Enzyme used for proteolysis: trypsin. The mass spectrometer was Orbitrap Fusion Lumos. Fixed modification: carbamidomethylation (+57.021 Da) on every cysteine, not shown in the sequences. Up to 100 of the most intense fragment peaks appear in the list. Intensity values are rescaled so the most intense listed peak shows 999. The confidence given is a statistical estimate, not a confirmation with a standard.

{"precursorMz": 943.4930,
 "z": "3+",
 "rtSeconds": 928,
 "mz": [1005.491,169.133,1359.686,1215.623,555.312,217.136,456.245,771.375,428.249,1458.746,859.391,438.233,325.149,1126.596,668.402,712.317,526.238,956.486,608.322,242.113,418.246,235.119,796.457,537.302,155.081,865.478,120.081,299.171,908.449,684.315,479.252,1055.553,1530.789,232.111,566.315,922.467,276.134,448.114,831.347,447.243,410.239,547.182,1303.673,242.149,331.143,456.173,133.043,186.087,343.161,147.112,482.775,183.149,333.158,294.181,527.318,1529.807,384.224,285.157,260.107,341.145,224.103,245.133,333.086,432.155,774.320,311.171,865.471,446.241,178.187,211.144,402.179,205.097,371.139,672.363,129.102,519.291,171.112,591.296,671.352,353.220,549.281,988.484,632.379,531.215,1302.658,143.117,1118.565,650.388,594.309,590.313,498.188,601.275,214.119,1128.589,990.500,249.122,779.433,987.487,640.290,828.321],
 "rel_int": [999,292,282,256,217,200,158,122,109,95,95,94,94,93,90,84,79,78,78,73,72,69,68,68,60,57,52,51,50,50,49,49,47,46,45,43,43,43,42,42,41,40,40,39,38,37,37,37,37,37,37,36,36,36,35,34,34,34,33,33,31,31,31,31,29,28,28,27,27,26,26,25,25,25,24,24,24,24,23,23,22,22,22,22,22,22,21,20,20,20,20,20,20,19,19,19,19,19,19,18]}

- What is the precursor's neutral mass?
  From (m/z − 1.00728) × 3 we get 2827.457 Da.

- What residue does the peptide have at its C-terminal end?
  Lysine, written K.

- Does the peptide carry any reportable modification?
  No, none to report.

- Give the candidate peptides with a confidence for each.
  LMPGSTLVLQCVAVGSPIPHYQWFK (confidence 0.99)

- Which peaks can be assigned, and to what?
  120.081: immonium F, 129.102: y1-H2O, 133.043: immonium C(cam), 147.112: y1, 217.136: a2, 224.103: int(PGS-H2O), 242.113: int(PGS), 245.133: b2, 294.181: y2, 331.143: int(CVA), 343.161: int(PGST), 402.179: int(LQC), 456.245: int(PGSTL), 526.238: int(PHYQ), 555.312: int(PGSTLV), 591.296: y4-NH3, 608.322: y4, 671.352: y11-H2O++, 712.317: int(PHYQW), 771.375: y5, 859.391: int(PHYQWF), 908.449: y6, 988.484: y7-NH3, 1005.491: y7, 1118.565: y8, 1215.623: y9, 1302.658: y10, 1359.686: y11, 1458.746: y12, 1529.807: y13

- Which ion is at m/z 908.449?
  The peak at m/z 908.449 comes from y6, that is, the last 6 residues (HYQWFK), charge 1+.